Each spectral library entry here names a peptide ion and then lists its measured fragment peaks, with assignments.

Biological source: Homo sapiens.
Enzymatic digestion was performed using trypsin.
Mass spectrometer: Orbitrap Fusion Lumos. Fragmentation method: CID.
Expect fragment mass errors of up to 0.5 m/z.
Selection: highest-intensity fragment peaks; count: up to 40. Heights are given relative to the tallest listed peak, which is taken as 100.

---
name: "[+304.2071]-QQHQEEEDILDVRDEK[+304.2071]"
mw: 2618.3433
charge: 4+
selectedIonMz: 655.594
masses: [335.9, 349.8, 358.3, 413.8, 451.4, 475.9, 478.4, 533.5, 542.9, 560.3, 561.3, 562.3, 589.8, 590.6, 607.4, 635.5, 646.5, 665.0, 687.4, 698.4, 703.0, 704.1, 707.4, 721.5, 768.5, 778.1, 815.3, 820.7, 821.7, 822.6, 826.7, 827.5, 833.3, 835.6, 836.4, 888.6, 897.7, 898.6, 952.8, 961.6]
heights: [3, 2, 2, 8, 1, 100, 7, 2, 5, 1, 6, 2, 2, 1, 4, 5, 8, 14, 2, 5, 2, 4, 2, 9, 4, 2, 2, 4, 6, 1, 5, 3, 8, 47, 9, 3, 12, 2, 2, 5]
ann: [null, "b_3^2", null, "b_4^2", null, "y_5^2", "b_5^2", null, "b_6^2", null, "b_2", null, null, null, "b_7^2", null, "y_8^2", "b_8^2", null, "b_3", null, "y_9^2", null, "b_9^2", "y_10^2", "b_10^2", null, null, null, null, null, null, null, "b_11^2", null, null, "y_12^2", null, null, "y_13^2"]
Estimated probability: 99%

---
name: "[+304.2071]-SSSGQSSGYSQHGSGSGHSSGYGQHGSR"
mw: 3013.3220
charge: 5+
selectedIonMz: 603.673
masses: [265.7, 303.1, 358.4, 376.2, 392.3, 410.9, 419.8, 445.5, 454.4, 479.3, 482.8, 518.5, 545.2, 548.4, 552.4, 557.9, 562.5, 566.4, 567.2, 589.7, 590.5, 593.3, 594.6, 595.2, 596.9, 623.5, 624.4, 678.5, 679.1, 697.5, 698.2, 720.6, 726.7, 743.7, 749.6, 750.5, 751.4, 755.7, 792.5, 811.5]
heights: [5, 11, 4, 4, 3, 12, 9, 3, 6, 5, 3, 3, 6, 3, 4, 4, 4, 17, 26, 8, 5, 25, 12, 7, 61, 13, 8, 13, 4, 41, 15, 6, 71, 12, 9, 3, 7, 100, 5, 4]
ann: [null, null, null, null, "b_1", null, "b_6^2", null, null, "b_2", null, "y_10^2", null, "b_3-H2O", null, null, null, "b_3", null, null, null, null, null, null, null, "b_4", null, "y_20^3 or y_14-H2O^2", null, "y_21^3", null, null, "y_22^3", null, "b_12^2 or y_23-H2O^3", null, "b_5", "y_23^3", null, null]
Estimated probability: 99%

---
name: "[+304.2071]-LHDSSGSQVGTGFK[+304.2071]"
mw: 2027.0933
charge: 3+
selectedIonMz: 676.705
masses: [451.3, 503.4, 548.2, 549.6, 550.3, 555.2, 559.0, 594.4, 598.4, 599.5, 604.5, 608.5, 632.7, 636.9, 637.8, 645.6, 655.4, 656.5, 658.5, 662.3, 665.0, 667.9, 670.8, 687.3, 692.5, 693.6, 706.9, 716.0, 756.4, 775.6, 789.6, 790.4, 795.6, 812.7, 813.5, 814.5, 901.4, 912.5, 934.5, 936.2]
heights: [31, 9, 8, 22, 6, 5, 42, 11, 16, 12, 7, 100, 5, 25, 5, 13, 23, 6, 6, 7, 17, 12, 30, 10, 19, 5, 10, 19, 12, 15, 27, 8, 9, 6, 44, 17, 8, 6, 9, 12]
ann: ["y_1", null, null, null, null, null, "b_8^2", null, "y_2", null, null, "b_9^2", null, null, null, null, "y_3", "y_3 13C", null, null, null, null, null, "b_11^2", null, null, "b_12-H2O^2", "b_12^2", "y_4", null, "b_13^2", null, null, null, "y_5", "y_5 13C", "b_6", "y_6", null, null]
Estimated probability: 99%